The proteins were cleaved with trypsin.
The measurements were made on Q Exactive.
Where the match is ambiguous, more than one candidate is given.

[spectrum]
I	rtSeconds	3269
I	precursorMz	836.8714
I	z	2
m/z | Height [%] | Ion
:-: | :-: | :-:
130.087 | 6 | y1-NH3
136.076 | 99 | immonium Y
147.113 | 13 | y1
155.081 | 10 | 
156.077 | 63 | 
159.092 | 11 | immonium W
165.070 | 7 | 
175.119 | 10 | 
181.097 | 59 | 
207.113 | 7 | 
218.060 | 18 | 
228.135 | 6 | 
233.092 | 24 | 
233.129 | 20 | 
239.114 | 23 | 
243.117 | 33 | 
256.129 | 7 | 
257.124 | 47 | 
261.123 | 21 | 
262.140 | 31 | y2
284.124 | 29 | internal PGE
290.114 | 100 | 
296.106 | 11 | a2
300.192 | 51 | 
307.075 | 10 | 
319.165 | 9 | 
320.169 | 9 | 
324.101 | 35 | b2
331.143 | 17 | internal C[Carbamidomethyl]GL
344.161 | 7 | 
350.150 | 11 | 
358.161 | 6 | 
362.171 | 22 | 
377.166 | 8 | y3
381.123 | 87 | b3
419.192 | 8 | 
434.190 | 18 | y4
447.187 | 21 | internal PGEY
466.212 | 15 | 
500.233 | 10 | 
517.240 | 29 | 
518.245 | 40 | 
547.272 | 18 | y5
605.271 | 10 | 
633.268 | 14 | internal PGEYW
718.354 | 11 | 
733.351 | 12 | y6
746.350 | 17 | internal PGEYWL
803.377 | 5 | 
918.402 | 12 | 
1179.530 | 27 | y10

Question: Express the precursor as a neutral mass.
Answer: From (m/z − 1.00728) × 2 we get 1671.728 Da.

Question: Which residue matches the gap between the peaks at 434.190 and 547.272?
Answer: Gap of 113.082 observed, consistent with residue mass 113.084 for leucine or isoleucine (L/I).

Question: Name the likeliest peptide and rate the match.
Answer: YC[Carbamidomethyl]GLPGEYWLGN[Deamidated]DK
Confidence in the match: 99%

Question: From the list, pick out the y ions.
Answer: y1, y2, y3, y4, y5, y6 and y10.

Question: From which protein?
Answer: Fibrinogen beta chain (FGB, F6PH38), residues 319 to 332.

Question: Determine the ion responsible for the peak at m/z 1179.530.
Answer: What appears at m/z 1179.530 is y10, namely the last 10 residues (PGEYWLGNDK), charge 1+.

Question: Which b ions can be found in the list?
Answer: b2 and b3.